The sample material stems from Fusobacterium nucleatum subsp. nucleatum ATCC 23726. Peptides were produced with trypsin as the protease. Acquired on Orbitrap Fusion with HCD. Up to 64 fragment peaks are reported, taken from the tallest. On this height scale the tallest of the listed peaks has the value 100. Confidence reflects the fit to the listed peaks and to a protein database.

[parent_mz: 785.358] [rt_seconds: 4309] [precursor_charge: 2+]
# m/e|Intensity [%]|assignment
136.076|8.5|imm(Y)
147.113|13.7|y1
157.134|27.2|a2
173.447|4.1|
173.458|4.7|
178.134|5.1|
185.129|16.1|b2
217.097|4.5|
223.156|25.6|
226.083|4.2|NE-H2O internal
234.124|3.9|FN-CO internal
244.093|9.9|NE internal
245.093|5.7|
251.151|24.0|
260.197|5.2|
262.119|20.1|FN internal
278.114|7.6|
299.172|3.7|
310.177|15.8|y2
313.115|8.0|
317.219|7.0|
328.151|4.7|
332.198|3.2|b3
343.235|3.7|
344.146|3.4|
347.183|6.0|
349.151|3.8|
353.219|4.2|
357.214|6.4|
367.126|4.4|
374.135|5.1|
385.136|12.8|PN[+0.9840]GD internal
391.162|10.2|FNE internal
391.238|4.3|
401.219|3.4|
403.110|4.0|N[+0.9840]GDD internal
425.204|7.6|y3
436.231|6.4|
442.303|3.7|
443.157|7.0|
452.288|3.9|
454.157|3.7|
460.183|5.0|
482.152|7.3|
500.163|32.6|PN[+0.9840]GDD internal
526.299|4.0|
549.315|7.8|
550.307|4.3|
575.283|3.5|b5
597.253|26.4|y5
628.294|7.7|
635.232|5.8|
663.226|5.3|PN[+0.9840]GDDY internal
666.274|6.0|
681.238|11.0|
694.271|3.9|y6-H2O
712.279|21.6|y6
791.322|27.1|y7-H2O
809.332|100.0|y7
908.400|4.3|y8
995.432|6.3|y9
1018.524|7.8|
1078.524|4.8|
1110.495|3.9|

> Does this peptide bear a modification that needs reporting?
Yep: deamidation on N9.

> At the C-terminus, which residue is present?
Lysine, i.e. K.

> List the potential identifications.
AIFNESVPN[+0.9840]GDDYK
Certainty: 99%
Could also be: none close

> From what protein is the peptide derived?
Uncharacterized protein (HMPREF0397_1323, D5RDN8), residues 28 to 41.

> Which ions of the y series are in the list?
y1, y2, y3, y5, y6, y7, y8 and y9.